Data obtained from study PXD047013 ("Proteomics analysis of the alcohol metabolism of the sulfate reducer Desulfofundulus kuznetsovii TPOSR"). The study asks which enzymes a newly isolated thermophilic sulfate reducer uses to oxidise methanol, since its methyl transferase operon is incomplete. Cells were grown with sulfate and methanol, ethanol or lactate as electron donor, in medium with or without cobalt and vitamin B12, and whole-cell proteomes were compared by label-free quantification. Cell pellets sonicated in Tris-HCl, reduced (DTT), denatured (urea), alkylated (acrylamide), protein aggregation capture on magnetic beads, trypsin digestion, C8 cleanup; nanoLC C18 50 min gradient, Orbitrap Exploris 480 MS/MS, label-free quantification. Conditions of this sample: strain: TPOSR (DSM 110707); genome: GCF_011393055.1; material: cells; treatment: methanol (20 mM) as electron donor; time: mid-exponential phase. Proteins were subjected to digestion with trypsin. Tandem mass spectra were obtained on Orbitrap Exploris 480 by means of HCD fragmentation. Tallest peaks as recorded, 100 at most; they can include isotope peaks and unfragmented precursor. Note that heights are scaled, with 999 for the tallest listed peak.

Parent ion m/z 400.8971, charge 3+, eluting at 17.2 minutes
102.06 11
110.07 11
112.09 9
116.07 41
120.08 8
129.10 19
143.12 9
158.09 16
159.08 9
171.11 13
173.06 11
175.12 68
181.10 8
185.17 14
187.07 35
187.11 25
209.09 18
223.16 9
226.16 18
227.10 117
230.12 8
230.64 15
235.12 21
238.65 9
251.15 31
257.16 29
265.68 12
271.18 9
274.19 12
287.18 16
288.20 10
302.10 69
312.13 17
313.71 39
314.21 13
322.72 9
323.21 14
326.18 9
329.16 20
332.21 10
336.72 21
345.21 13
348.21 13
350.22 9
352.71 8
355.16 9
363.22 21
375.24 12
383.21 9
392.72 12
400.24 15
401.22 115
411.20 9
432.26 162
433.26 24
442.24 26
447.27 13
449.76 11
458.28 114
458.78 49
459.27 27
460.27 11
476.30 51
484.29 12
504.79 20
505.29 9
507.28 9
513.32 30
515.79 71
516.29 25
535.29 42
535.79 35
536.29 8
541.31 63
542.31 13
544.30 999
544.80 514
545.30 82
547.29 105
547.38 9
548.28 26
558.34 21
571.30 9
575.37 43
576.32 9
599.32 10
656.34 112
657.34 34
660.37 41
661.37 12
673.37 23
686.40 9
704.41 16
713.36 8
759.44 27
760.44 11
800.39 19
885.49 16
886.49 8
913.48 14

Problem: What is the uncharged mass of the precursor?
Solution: 1199.669 Da, found by subtracting 1.00728 from the m/z and multiplying the difference by 3.

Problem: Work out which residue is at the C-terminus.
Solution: Arginine [R].

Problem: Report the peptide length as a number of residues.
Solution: 11 amino acid residues.

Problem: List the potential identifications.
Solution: IGDRVIDGSLR - almost certain, 99%

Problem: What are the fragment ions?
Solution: Imm-R-NH3 = 112.09, a2 = 143.12, y1-NH3 = 158.09, b2 = 171.11, GD internal = 173.06, y1 = 175.12, y2-NH3 = 271.18, GDR internal = 329.16, y3 = 375.24, y4 = 432.26, y4 M+1 = 433.26, b4 = 442.24, y8-NH3++ = 449.76, y8++ = 458.28, y8++ M+1 = 458.78, y8++ M+2 = 459.27, DRVI internal = 484.29, y9-NH3++ = 507.28, a5 = 513.32, y9++ = 515.79, y9++ M+1 = 516.29, y10-H2O++ = 535.29, y10-H2O++ M+1 = 535.79, y10-H2O++ M+2 = 536.29, b5 = 541.31, b5 M+1 = 542.31, y10++ = 544.30, y10++ M+1 = 544.80, y10++ M+2 = 545.30, y5 = 547.29, y6 = 660.37, y6 M+1 = 661.37, y7 = 759.44, y7 M+1 = 760.44, a9 = 885.49, a9 M+1 = 886.49, b9 = 913.48

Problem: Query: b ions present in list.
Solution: b2, b4, b5 and b9.

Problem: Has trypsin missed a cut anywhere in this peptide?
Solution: Missed after R4; count 1.

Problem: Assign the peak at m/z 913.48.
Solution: m/z 913.48 corresponds to b9, i.e. the first 9 residues (IGDRVIDGS), charge 1+.

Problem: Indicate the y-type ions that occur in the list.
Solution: y1, y3, y4, y5, y6, y7, y8, y9 and y10.